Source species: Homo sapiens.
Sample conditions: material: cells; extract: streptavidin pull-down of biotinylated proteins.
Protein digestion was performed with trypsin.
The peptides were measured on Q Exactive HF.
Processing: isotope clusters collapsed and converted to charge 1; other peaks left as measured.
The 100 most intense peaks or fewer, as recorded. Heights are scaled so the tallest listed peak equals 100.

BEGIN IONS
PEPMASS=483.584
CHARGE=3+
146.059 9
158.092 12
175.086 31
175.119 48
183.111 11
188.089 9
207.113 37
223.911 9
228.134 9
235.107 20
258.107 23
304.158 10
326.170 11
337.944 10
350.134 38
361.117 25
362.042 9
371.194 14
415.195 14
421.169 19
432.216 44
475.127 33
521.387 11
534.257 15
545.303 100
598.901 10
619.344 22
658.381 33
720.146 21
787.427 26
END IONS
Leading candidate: YADALQEIIQER
Confidence in the match: 99%
Modified residues: none
Formula: C63H101N17O22
Share of listed intensity explained: 66%
Cleavages seen: 10 of 11
From protein: Sulfide:quinone oxidoreductase, mitochondrial (SQOR, Q9Y6N5)
Position in protein: 242-253
Taxon: Homo sapiens
Peak identities: 158.092 y1-17, 175.119 y1, 207.113 a2, 235.107 b2, 258.107 internal-QE, 304.158 y2, 350.134 b3, 371.194 internal-LQE, 415.195 y3-17, 421.169 b4, 432.216 y3, 534.257 b5, 545.303 y4, 658.381 y5, 787.427 y6